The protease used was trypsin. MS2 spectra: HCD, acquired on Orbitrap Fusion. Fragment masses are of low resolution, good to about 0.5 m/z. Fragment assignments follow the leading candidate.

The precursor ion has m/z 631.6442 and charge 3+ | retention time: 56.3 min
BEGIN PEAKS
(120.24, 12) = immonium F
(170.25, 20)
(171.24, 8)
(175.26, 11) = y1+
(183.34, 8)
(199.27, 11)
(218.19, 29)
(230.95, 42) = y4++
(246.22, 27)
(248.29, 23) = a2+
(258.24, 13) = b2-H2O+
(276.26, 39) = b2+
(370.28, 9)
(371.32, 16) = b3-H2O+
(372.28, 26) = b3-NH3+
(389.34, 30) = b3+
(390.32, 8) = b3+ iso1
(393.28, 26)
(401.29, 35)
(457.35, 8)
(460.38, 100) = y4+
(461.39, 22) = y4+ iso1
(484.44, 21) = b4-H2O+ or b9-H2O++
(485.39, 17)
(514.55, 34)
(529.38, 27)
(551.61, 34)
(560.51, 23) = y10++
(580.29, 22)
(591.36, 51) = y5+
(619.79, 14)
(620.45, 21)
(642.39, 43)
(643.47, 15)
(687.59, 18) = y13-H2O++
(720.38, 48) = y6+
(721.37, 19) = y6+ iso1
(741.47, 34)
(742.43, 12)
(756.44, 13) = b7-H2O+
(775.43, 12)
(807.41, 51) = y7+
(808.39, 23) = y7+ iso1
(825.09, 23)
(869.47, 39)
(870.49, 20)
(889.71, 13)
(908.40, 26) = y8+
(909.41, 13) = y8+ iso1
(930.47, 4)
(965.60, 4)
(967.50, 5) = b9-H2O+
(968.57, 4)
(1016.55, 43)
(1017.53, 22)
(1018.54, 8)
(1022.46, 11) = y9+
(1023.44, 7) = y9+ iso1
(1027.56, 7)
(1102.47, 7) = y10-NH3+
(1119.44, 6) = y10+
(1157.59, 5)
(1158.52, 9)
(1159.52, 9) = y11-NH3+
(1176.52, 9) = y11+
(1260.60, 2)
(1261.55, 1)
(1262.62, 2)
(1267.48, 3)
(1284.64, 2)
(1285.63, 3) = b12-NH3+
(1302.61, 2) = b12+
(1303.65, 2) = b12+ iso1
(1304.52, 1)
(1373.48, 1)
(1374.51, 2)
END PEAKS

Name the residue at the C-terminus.
Arginine (R)

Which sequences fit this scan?
1) QFIISQGPNTSEMPTSR	0.99

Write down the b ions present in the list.
b2, b3 and b12.

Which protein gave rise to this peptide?
Melanoma-associated antigen E1 (Magee1, Q6PCZ4), residues 83 to 99.